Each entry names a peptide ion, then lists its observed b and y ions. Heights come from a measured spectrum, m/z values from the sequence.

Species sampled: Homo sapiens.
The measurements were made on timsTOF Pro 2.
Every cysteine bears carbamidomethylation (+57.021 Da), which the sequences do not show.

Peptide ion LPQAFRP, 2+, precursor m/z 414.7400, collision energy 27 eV
```
272.172 | 19.8 [y_2]
339.203 | 12.9 [b_3]
419.240 | 25.4 [y_3]
490.277 | 100.0 [y_4]
618.336 | 92.2 [y_5]
715.389 | 19.4 [y_6]
```

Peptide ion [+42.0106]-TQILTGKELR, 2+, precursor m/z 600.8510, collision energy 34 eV
```
385.208 | 26.8 [b_3]
545.341 | 15.4 [y_4]
599.340 | 19.6 [b_5]
602.362 | 100.0 [y_5]
816.494 | 86.1 [y_7]
```

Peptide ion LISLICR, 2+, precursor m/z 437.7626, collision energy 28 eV
```
314.207 | 17.4 [b_3]
335.150 | 7.1 [y_2]
448.234 | 18.3 [y_3]
561.318 | 14.0 [y_4]
648.350 | 100.0 [y_5]
761.434 | 19.7 [y_6]
```

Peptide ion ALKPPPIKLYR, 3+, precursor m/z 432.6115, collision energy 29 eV
```
395.253 | 100.0 [y_6(2+)]
410.276 | 49.0 [b_4]
443.779 | 95.9 [y_7(2+)]
451.266 | 49.0 [y_3]
492.305 | 42.8 [y_8(2+)]
507.329 | 67.3 [b_5]
579.361 | 44.9 [y_4]
789.498 | 81.6 [y_6]
886.551 | 67.3 [y_7]
```

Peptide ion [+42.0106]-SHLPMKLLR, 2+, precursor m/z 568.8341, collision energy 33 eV
```
267.109 | 44.9 [b_2]
288.203 | 33.5 [y_2]
380.193 | 35.3 [b_3]
401.287 | 15.9 [y_3]
529.382 | 4.8 [y_4]
660.423 | 12.3 [y_5]
757.475 | 100.0 [y_6]
870.559 | 20.7 [y_7]
```

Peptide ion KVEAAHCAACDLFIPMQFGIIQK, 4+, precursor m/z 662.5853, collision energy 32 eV
```
357.213 | 35.0 [b_3]
388.255 | 17.5 [y_3]
398.692 | 7.0 [b_7(2+)]
428.250 | 18.2 [b_4]
434.211 | 64.4 [b_8(2+)]
499.287 | 26.6 [b_5]
531.294 | 35.7 [y_9(2+)]
549.745 | 51.0 [b_10(2+)]
558.361 | 8.4 [y_5]
587.836 | 26.6 [y_10(2+)]
607.258 | 100.0 [b_11(2+)]
663.800 | 41.3 [b_12(2+)]
705.429 | 58.7 [y_6]
737.334 | 33.6 [b_13(2+)]
793.876 | 42.7 [b_14(2+)]
833.488 | 28.0 [y_7]
938.451 | 28.0 [b_9]
964.528 | 7.7 [y_8]
1061.581 | 18.2 [y_9]
1326.593 | 16.8 [b_12]
1473.661 | 7.0 [b_13]
```

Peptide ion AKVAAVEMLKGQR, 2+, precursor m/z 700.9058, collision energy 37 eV
```
200.139 | 49.5 [b_2]
299.208 | 59.6 [b_3]
360.199 | 37.6 [y_3]
370.245 | 100.0 [b_4]
441.282 | 55.0 [b_5]
488.294 | 82.6 [y_4]
540.350 | 20.2 [b_6]
601.378 | 42.2 [y_5]
669.393 | 67.9 [b_7]
732.419 | 32.1 [y_6]
861.461 | 10.1 [y_7]
913.518 | 39.5 [b_9]
960.530 | 70.7 [y_8]
1031.567 | 60.5 [y_9]
1102.604 | 48.6 [y_10]
1201.672 | 33.9 [y_11]
```

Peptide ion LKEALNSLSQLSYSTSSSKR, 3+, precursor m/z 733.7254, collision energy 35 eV
```
242.186 | 83.3 [b_2]
333.182 | 22.9 [y_6(2+)]
371.229 | 28.1 [b_3]
378.716 | 47.9 [b_7(2+)]
390.246 | 24.0 [y_3]
442.266 | 36.5 [b_4]
458.230 | 51.0 [y_8(2+)]
477.278 | 38.5 [y_4]
478.774 | 45.8 [b_9(2+)]
501.746 | 10.4 [y_9(2+)]
542.803 | 25.0 [b_10(2+)]
558.288 | 93.8 [y_10(2+)]
564.310 | 29.2 [y_5]
599.346 | 26.0 [b_11(2+)]
642.862 | 11.5 [b_12(2+)]
665.358 | 37.5 [y_6]
665.833 | 13.5 [y_12(2+)]
722.376 | 43.8 [y_13(2+)]
752.390 | 99.0 [y_7]
756.425 | 47.9 [b_7]
765.892 | 29.2 [y_14(2+)]
767.909 | 53.1 [b_14(2+)]
822.913 | 97.9 [y_15(2+)]
869.509 | 25.0 [b_8]
879.455 | 20.8 [y_16(2+)]
915.453 | 25.0 [y_8]
956.541 | 25.0 [b_9]
979.495 | 100.0 [y_18(2+)]
1002.485 | 50.0 [y_9]
1043.542 | 10.4 [y_19(2+)]
1084.600 | 25.0 [b_10]
1115.569 | 13.5 [y_10]
1197.684 | 33.3 [b_11]
1243.628 | 35.4 [y_11]
1284.716 | 10.4 [b_12]
1443.744 | 27.1 [y_13]
```